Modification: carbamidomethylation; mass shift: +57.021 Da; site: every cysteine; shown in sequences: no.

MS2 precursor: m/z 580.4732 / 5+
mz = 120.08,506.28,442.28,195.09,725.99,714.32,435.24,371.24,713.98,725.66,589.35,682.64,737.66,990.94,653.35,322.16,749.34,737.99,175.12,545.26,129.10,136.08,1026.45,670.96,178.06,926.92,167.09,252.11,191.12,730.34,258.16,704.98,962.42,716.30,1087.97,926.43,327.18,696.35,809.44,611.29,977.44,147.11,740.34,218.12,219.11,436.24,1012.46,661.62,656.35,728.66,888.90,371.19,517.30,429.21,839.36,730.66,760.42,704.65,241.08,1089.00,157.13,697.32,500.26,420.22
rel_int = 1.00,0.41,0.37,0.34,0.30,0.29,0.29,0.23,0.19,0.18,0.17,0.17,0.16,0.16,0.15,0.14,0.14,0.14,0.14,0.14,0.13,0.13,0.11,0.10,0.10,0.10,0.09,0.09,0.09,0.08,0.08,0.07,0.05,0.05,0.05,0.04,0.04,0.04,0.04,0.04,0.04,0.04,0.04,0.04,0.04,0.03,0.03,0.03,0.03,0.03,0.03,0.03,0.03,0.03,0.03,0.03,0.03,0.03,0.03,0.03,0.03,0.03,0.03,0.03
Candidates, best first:
  GHGFVHRPETPEDDRDAEEAFALM[+15.9949]R: 90%
Error: +5.0 ppm | Share of listed intensity explained: 64% | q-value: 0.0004 | Observed mass: 2897.330 Da
Annotation: 120.08: imm. F, 167.09: a2, 175.12: y1, 191.12: int. AF-CO, 195.09: b2, 218.12: y3++, 219.11: int. AF, 252.11: b3, 258.16: y2-CH4SO, 322.16: y2, 327.18: y5++, 371.24: y3-CH4SO, 435.24: y3, 442.28: y4-CH4SO, 506.28: y4, 589.35: y5-CH4SO, 653.35: y5, 670.96: y17+++, 682.64: b18+++, 725.66: b19+++, 725.99: b19+++ 13C, 730.34: b13++, 749.34: b20+++, 1087.97: b19++

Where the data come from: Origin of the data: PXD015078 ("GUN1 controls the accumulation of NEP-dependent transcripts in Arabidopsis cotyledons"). Organism: Arabidopsis thaliana. Conditions of this sample: strain: Col-0; genotype: wild type; material: seedlings (cotyledons); treatment: none (no lincomycin); time: 6 days after sowing; extract: soluble protein fraction. Protease used: trypsin. Analysis was carried out on Q Exactive.